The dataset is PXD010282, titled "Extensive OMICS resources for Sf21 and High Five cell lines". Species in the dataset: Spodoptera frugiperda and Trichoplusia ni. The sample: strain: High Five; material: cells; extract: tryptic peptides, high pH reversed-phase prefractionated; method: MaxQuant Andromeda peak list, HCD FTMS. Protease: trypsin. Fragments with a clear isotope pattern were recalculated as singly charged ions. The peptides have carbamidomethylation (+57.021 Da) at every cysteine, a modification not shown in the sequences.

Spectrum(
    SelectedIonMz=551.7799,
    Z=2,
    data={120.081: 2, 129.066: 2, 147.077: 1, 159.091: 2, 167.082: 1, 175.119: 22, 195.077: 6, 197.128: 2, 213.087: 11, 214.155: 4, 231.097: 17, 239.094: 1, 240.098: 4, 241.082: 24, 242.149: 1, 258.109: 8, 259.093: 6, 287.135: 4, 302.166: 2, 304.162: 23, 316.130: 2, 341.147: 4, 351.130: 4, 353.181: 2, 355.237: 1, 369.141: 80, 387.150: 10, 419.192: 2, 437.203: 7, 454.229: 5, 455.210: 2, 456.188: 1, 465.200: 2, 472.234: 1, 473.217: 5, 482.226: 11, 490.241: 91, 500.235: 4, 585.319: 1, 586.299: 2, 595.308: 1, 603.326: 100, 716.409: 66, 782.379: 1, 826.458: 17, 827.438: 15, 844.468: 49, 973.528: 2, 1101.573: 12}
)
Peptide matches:
#1 EEQLLWER (prob. 99%)
PTMs: none
Monoisotopic mass: 1101.5455 Da
Mass error: -0.2 ppm
Neutral mass: 1101.545 Da
Peak assignments:
175.12	y1+
304.16	y2+
490.24	y3+
603.33	y4+
302.17	y4++
716.41	y5+
844.47	y6+
259.09	b2+
387.15	b3+
500.24	b4+
287.14	y2-NH3+
472.23	y3-H2O+
473.22	y3-NH3+
585.32	y4-H2O+
586.30	y4-NH3+
826.46	y6-H2O+
827.44	y6-NH3+
241.08	b2-H2O+
369.14	b3-H2O+
482.23	b4-H2O+
595.31	b5-H2O+
782.38	b6-NH3+
231.10	a2+
214.16	internal QL-CO
240.10	internal EQ-H2O
242.15	internal QL
258.11	internal EQ
316.13	internal WE
355.24	internal QLL
159.09	imm(W)